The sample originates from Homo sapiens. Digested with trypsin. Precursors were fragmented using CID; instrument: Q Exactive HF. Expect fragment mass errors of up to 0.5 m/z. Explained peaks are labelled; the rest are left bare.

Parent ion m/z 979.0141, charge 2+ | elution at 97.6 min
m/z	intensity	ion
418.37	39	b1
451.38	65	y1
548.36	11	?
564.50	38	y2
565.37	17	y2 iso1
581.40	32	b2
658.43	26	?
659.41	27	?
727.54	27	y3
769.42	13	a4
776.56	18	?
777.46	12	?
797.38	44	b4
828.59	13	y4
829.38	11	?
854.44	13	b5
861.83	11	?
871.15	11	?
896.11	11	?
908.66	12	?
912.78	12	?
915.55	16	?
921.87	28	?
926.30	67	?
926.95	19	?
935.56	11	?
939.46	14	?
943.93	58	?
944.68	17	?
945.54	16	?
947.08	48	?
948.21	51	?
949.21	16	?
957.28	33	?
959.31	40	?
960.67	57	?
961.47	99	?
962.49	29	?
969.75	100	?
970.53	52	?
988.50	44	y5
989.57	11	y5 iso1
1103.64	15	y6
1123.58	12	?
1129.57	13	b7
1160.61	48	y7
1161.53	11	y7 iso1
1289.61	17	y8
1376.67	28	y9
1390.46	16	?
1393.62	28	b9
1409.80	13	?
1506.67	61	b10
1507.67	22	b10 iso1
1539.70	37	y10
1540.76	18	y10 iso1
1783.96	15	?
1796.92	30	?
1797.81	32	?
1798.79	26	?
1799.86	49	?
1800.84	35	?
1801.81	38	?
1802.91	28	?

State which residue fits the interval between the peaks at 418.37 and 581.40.
A residue mass of 163.06, that of tyrosine (Y), matches the observed gap of 163.03.

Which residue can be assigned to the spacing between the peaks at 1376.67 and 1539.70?
The distance between the peaks is 163.03, which fits the residue mass of tyrosine (Y), 163.06.

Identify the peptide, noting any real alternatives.
[TMTpro]-LYSEGDC[Carbamidomethyl]TYLK[TMTpro]
Conf.: 0.99

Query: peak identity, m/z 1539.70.
The identity of the m/z 1539.70 peak is y10: the last 10 residues (YSEGDCTYLK), charge 1+.

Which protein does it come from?
Methylcrotonoyl-CoA carboxylase subunit alpha, mitochondrial (MCCC1, Q96RQ3), residues 589 to 599.

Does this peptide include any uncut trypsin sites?
It has none.

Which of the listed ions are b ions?
b1, b2, b4, b5, b7, b9 and b10.